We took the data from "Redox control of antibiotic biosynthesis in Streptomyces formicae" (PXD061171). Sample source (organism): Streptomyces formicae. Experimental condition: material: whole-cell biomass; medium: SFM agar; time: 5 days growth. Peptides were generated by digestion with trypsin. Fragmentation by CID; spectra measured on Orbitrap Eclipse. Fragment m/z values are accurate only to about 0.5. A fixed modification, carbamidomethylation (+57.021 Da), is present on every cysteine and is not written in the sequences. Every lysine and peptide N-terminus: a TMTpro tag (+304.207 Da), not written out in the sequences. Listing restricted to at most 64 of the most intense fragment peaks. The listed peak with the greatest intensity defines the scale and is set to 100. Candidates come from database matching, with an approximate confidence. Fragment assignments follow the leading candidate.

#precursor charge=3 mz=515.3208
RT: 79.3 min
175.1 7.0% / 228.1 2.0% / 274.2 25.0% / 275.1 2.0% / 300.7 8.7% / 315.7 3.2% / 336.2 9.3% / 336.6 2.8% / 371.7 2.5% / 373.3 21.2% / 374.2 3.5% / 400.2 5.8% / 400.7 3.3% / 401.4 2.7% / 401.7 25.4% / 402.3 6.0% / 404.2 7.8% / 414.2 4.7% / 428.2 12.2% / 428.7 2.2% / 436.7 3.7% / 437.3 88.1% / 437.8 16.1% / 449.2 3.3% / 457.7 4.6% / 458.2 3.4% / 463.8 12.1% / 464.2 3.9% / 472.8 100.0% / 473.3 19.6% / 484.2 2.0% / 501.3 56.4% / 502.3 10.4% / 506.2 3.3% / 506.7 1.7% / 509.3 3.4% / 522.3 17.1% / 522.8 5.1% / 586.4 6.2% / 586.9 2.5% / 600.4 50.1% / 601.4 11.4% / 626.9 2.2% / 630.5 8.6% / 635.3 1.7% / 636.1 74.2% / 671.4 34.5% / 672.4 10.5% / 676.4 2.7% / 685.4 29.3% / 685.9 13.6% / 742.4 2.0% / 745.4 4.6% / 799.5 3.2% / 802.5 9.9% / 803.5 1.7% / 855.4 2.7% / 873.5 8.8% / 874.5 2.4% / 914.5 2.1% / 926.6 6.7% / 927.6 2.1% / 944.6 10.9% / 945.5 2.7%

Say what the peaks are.
  175.1 y(1) +R
  274.2 y(2) +V
  373.3 y(3) +V
  501.3 y(4) +Q
  600.4 y(5) +V
  300.7 y(5)++
  671.4 y(6) +A
  336.2 y(6)++
  742.4 y(7) +A
  371.7 y(7)++
  799.5 y(8) +G
  400.2 y(8)++
  914.5 y(9) +D
  457.7 y(9)++
  404.2 b(1) +V
  630.5 b(3) +LL
  745.4 b(4) +D
  802.5 b(5) +G
  401.7 b(5)++
  873.5 b(6) +A
  437.3 b(6)++
  944.6 b(7) +A
  472.8 b(7)++
  522.3 b(8)++ +V
  586.4 b(9)++ +Q
  636.1 b(10)++ +V
  685.4 b(11)++ +V
  428.2 b(6)-H2O++
  926.6 b(7)-H2O
  463.8 b(7)-H2O++
  676.4 b(11)-H2O++
  374.2 y(3) M+1
  502.3 y(4) M+1
  601.4 y(5) M+1
  672.4 y(6) M+1
  803.5 b(5) M+1
  874.5 b(6) M+1
  927.6 b(7)-H2O M+1
  945.5 b(7) M+1

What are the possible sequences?
VLLDGAAVQVVR (almost certain)

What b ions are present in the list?
b1, b3, b4, b5, b6, b7, b8, b9, b10 and b11.

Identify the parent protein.
2-hydroxyhepta-2,4-diene-1,7-dioate isomerase (KY5_2588c, A0A291Q7V5), residues 13 to 24.